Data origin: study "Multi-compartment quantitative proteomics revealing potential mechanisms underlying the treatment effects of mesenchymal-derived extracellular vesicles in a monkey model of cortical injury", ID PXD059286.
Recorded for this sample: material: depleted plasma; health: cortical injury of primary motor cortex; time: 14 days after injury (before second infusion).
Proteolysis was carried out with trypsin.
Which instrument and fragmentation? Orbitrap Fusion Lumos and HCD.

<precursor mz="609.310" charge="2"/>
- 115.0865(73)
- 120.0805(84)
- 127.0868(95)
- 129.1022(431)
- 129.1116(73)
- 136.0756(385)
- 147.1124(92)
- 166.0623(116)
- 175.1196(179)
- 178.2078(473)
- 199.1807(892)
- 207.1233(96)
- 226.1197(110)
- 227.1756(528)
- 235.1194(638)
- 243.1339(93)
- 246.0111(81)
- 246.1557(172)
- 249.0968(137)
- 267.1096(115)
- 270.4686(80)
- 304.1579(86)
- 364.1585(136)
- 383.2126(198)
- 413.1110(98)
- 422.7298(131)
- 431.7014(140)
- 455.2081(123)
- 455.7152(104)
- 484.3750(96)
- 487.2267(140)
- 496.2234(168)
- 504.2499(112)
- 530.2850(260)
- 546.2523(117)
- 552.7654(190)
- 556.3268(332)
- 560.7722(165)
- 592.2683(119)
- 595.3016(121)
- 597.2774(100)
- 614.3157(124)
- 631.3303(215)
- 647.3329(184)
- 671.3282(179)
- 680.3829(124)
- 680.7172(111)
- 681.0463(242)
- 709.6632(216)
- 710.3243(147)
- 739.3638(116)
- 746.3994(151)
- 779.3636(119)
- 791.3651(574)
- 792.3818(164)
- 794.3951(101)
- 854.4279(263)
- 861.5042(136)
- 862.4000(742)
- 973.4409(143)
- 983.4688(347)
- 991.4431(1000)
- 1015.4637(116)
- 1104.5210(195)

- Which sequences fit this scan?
  LLEAC(cam)TFHRA
How sure: very high

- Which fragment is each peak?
  y2 246.1557 | y3 383.2126 | y4 530.2850 | y5 631.3303 | y6 791.3651 | y7 862.4000 | y7(2+) 431.7014 | y8 991.4431 | y8(2+) 496.2234 | y9 1104.5210 | y9(2+) 552.7654 | b2 227.1756 | y8-H2O 973.4409 | y8-H2O(2+) 487.2267 | a2 199.1807 | int LE 243.1339 | imm. F 120.0805 | imm. R 129.1116

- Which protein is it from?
  Serotransferrin (TF, F7DHR8), residues 689 to 698; the same sequence is also encoded elsewhere (other genes: 1).

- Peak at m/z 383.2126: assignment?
  Peak m/z 383.2126 -> y3: the last 3 residues (HRA), charge 1+.